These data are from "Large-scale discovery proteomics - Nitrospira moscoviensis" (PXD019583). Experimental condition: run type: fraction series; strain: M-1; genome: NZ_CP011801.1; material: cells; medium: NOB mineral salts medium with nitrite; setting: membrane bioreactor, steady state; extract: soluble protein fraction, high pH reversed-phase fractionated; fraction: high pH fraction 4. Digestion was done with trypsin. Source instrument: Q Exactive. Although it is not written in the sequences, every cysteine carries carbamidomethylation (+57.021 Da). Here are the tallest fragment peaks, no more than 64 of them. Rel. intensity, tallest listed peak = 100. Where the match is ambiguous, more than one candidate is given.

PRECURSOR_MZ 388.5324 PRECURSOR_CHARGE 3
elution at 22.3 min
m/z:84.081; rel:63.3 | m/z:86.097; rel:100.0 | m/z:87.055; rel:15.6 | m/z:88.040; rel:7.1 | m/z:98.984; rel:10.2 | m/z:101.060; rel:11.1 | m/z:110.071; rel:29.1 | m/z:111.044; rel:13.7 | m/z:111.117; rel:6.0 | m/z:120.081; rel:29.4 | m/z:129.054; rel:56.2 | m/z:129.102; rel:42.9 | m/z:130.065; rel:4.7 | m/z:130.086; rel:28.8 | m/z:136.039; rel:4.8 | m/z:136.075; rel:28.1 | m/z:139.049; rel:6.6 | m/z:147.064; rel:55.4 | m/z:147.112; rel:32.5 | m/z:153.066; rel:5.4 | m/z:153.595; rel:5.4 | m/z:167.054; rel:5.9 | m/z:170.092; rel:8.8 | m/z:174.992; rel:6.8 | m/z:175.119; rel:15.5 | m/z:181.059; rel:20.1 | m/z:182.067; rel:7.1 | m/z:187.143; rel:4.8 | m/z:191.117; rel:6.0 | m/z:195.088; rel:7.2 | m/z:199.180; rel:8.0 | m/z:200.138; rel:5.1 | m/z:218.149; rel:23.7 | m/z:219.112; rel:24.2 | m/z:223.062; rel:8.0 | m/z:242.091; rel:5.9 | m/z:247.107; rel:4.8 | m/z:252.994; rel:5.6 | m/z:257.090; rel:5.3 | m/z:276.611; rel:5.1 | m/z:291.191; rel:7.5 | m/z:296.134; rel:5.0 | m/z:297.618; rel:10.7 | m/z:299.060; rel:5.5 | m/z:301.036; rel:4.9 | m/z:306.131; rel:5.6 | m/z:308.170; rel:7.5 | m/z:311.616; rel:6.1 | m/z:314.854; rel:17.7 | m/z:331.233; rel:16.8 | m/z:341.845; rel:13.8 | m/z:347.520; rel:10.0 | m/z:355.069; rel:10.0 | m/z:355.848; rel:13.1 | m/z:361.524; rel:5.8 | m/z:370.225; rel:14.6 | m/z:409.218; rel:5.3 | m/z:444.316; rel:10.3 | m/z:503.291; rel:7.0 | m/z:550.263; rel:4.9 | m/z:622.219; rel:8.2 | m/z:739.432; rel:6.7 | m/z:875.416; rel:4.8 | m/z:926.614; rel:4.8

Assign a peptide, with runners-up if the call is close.
NM(+15.99)YTGHILAK
Confidence: 0.99

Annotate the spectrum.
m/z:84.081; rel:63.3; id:immonium K-NH3 | m/z:86.097; rel:100.0; id:immonium L/I | m/z:87.055; rel:15.6; id:a1+ | m/z:88.040; rel:7.1; id:? | m/z:98.984; rel:10.2; id:? | m/z:101.060; rel:11.1; id:? | m/z:110.071; rel:29.1; id:immonium H | m/z:111.044; rel:13.7; id:? | m/z:111.117; rel:6.0; id:? | m/z:120.081; rel:29.4; id:? | m/z:129.054; rel:56.2; id:? | m/z:129.102; rel:42.9; id:y1-H2O+ | m/z:130.065; rel:4.7; id:? | m/z:130.086; rel:28.8; id:y1-NH3+ | m/z:136.039; rel:4.8; id:? | m/z:136.075; rel:28.1; id:immonium Y | m/z:139.049; rel:6.6; id:? | m/z:147.064; rel:55.4; id:? | m/z:147.112; rel:32.5; id:y1+ | m/z:153.066; rel:5.4; id:? | m/z:153.595; rel:5.4; id:? | m/z:167.054; rel:5.9; id:? | m/z:170.092; rel:8.8; id:? | m/z:174.992; rel:6.8; id:? | m/z:175.119; rel:15.5; id:? | m/z:181.059; rel:20.1; id:? | m/z:182.067; rel:7.1; id:? | m/z:187.143; rel:4.8; id:? | m/z:191.117; rel:6.0; id:? | m/z:195.088; rel:7.2; id:? | m/z:199.180; rel:8.0; id:? | m/z:200.138; rel:5.1; id:y2-H2O+ | m/z:218.149; rel:23.7; id:y2+ | m/z:219.112; rel:24.2; id:? | m/z:223.062; rel:8.0; id:? | m/z:242.091; rel:5.9; id:? | m/z:247.107; rel:4.8; id:? | m/z:252.994; rel:5.6; id:? | m/z:257.090; rel:5.3; id:? | m/z:276.611; rel:5.1; id:? | m/z:291.191; rel:7.5; id:y5++ | m/z:296.134; rel:5.0; id:TGH internal | m/z:297.618; rel:10.7; id:? | m/z:299.060; rel:5.5; id:? | m/z:301.036; rel:4.9; id:? | m/z:306.131; rel:5.6; id:? | m/z:308.170; rel:7.5; id:GHI internal | m/z:311.616; rel:6.1; id:? | m/z:314.854; rel:17.7; id:? | m/z:331.233; rel:16.8; id:y3+ | m/z:341.845; rel:13.8; id:? | m/z:347.520; rel:10.0; id:? | m/z:355.069; rel:10.0; id:? | m/z:355.848; rel:13.1; id:? | m/z:361.524; rel:5.8; id:? | m/z:370.225; rel:14.6; id:y7++ | m/z:409.218; rel:5.3; id:TGHI internal | m/z:444.316; rel:10.3; id:y4+ | m/z:503.291; rel:7.0; id:? | m/z:550.263; rel:4.9; id:? | m/z:622.219; rel:8.2; id:? | m/z:739.432; rel:6.7; id:? | m/z:875.416; rel:4.8; id:? | m/z:926.614; rel:4.8; id:?

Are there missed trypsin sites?
None were missed.

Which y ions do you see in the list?
y1, y2, y3, y4, y5 and y7.

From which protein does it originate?
Putative SAM-dependent methyltransferase (NITMOv2_3497, A0A0K2GGA7), residues 302 to 311.